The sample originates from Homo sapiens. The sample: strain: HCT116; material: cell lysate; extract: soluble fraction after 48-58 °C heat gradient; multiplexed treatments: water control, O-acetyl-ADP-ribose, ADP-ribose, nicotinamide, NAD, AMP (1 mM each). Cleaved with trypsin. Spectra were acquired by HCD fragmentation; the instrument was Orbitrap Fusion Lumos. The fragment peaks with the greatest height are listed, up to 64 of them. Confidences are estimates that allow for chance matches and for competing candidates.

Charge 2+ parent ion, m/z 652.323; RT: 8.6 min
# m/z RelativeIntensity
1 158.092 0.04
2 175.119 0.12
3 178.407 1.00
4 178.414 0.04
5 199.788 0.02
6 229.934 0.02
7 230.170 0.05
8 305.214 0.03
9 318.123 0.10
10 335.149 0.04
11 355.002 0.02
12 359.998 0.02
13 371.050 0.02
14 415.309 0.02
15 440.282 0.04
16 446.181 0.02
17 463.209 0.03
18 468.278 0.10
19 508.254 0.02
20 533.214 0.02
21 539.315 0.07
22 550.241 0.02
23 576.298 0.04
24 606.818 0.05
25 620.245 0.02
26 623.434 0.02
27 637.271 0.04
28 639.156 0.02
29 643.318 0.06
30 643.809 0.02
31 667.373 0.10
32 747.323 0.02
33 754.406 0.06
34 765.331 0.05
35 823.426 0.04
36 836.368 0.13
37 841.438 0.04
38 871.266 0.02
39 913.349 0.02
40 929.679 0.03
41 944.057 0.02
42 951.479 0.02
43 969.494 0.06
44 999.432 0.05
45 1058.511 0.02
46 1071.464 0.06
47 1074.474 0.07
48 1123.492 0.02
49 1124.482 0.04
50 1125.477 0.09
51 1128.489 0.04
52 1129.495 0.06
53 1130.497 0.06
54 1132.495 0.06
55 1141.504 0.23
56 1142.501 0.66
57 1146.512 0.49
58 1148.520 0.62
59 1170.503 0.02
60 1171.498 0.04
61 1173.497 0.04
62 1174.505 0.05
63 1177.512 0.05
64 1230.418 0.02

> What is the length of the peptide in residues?
The peptide is 8 residues long.

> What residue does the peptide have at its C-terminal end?
That is arginine (R).

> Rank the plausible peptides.
[TMTpro]-YAQSSQC[Carbamidomethyl]R - confident, 99%

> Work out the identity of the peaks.
836.368 y7; 175.119 y1; 468.278 b1; 318.123 y2-NH3; 667.373 b3; 539.315 b2; 754.406 b4; 969.494 b6; 643.318 precursor-H2O^2; 765.331 y6; 823.426 b5-H2O; 440.282 a1; 841.438 b5; 335.149 y2; 637.271 y5; 158.092 y1-NH3; 305.214 whole tag; 463.209 y3; 446.181 y3-NH3; 951.479 b6-H2O; 643.809 precursor-NH3^2; 747.323 y6-H2O; 550.241 y4; 620.245 y5-NH3; 533.214 y4-NH3

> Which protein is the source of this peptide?
Protein MEMO1 (MEMO1, Q9Y316), residues 273 to 280.